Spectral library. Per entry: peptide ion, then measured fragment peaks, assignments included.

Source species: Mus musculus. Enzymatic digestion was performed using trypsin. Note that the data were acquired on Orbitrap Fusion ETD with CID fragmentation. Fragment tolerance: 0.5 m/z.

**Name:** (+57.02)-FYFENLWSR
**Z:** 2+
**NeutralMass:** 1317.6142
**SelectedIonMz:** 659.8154
	262.1 <65> [y2]
	295.2 <37>
	340.2 <467> [a2]
	341.2 <46>
	368.2 <231> [b2]
	369.1 <22> [b2 isotope]
	448.3 <179> [y3]
	449.3 <21> [y3 isotope]
	515.2 <80> [b3]
	516.3 <18> [b3 isotope]
	544.4 <21>
	557.9 <13>
	561.4 <50> [y4]
	581.7 <15>
	593.2 <63>
	594.0 <13>
	624.3 <29>
	625.2 <43>
	628.7 <35>
	629.5 <19>
	633.6 <46>
	637.5 <107>
	638.5 <18>
	639.2 <24>
	642.4 <61>
	643.5 <31>
	644.4 <75> [b4]
	645.4 <55>
	646.6 <23>
	647.9 <37>
	649.0 <20>
	650.1 <21>
	651.2 <177> [p-H2O²⁺]
	652.1 <30>
	653.4 <16>
	673.4 <16>
	674.4 <14>
	675.4 <158> [y5]
	676.4 <25> [y5 isotope]
	741.4 <12>
	758.4 <40> [b5]
	759.4 <13> [b5 isotope]
	774.5 <18>
	775.5 <13>
	804.5 <207> [y6]
	805.5 <52> [y6 isotope]
	806.5 <15>
	854.5 <27> [b6-NH3]
	871.5 <156> [b6]
	872.5 <45> [b6 isotope]
	873.5 <13>
	933.6 <18>
	934.5 <29> [y7-NH3]
	951.5 <999> [y7]
	952.5 <268> [y7 isotope]
	953.5 <54>
	1040.5 <21> [b7-NH3]
	1057.5 <55> [b7]
	1058.5 <18> [b7 isotope]
	1071.7 <17>
	1072.6 <20>
	1114.6 <62> [y8]
	1115.5 <17> [y8 isotope]
	1144.5 <24> [b8]
Confidence: 85%

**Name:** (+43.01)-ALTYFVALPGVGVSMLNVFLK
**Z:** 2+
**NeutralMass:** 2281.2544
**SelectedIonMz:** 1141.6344
	407.3 <30> [y3]
	474.3 <35> [b4-H2O]
	492.3 <25> [b4]
	620.5 <28> [y5]
	639.3 <61> [b5]
	640.4 <30> [b5 isotope]
	738.5 <163> [b6]
	739.5 <68> [b6 isotope]
	808.5 <27>
	809.4 <512> [b7]
	810.5 <247> [b7 isotope]
	811.4 <52>
	864.7 <23> [y7]
	921.3 <28>
	922.6 <526> [b8]
	923.6 <305> [b8 isotope]
	924.6 <55>
	951.6 <79> [y8]
	952.6 <66>
	953.6 <21>
	1019.8 <20>
	1050.8 <26>
	1051.7 <19>
	1084.8 <35> [y20²⁺]
	1089.4 <19>
	1090.4 <21>
	1107.6 <262> [y10]
	1108.7 <145> [y10 isotope]
	1109.7 <44>
	1115.5 <20>
	1121.4 <27>
	1122.2 <21>
	1124.8 <56>
	1125.6 <24>
	1127.6 <23>
	1129.8 <19>
	1132.9 <36> [p-H2O²⁺]
	1133.7 <19>
	1175.6 <142> [b11]
	1176.7 <89> [b11 isotope]
	1177.6 <30>
	1206.8 <24> [y11]
	1207.8 <23> [y11 isotope]
	1264.8 <20>
	1331.8 <48> [b13]
	1332.9 <47> [b13 isotope]
	1343.9 <22>
	1360.8 <964> [y13]
	1361.8 <999> [y13 isotope]
	1362.8 <322>
	1363.7 <42>
	1473.9 <126> [y14]
	1474.9 <118> [y14 isotope]
	1475.9 <37>
	1501.1 <23>
	1502.0 <25>
	1545.0 <53> [y15]
	1546.0 <61> [y15 isotope]
	1547.0 <26>
	1663.0 <21> [b16]
	1664.0 <25> [b16 isotope]
	1876.0 <55> [b18]
	1877.1 <78> [b18 isotope]
	1878.1 <35>
Confidence: 90%